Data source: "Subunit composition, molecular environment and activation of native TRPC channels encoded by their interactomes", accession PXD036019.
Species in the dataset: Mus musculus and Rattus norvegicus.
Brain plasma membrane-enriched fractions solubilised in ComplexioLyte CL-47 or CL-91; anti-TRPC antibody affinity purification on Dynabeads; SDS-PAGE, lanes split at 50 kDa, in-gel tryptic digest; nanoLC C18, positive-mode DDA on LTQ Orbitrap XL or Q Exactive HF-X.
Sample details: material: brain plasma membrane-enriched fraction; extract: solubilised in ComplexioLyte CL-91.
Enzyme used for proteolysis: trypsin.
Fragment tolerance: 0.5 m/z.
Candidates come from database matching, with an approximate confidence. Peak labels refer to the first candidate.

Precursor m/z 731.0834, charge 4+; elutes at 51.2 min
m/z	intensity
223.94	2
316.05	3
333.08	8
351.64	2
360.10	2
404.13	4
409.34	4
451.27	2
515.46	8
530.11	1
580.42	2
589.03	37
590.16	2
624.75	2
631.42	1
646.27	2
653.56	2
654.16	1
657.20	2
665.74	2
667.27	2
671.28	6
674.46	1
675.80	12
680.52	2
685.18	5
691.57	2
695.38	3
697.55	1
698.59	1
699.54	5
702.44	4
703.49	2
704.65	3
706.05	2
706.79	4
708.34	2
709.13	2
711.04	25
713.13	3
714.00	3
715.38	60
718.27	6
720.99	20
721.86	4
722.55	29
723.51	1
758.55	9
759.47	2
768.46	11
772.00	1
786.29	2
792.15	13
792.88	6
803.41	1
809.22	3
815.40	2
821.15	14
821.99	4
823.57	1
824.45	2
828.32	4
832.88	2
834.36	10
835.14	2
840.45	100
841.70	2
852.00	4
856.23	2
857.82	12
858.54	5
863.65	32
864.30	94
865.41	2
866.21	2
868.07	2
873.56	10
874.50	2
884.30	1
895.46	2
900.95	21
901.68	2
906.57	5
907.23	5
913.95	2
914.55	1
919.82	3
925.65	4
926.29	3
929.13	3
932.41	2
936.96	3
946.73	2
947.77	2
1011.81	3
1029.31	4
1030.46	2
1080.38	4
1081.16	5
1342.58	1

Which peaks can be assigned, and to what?
- y(6), 702.44
- y(10)++, 589.03
- y(13)++, 768.46
- y(19)+++, 720.99
- y(20)+++, 758.55
- y(21)+++, 792.15
- y(22)+++, 821.15
- y(23)+++, 840.45
- y(24)+++, 863.65
- b(3), 333.08
- b(4), 404.13
- b(17)++, 873.56
- y(24)-H2O+++, 857.82
- b(3)-NH3, 316.05

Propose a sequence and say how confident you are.
1. M(+15.99)GQAGSTISNSHAQPFDFPDDNQNAKK, secure, 99%

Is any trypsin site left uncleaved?
1, located after K26.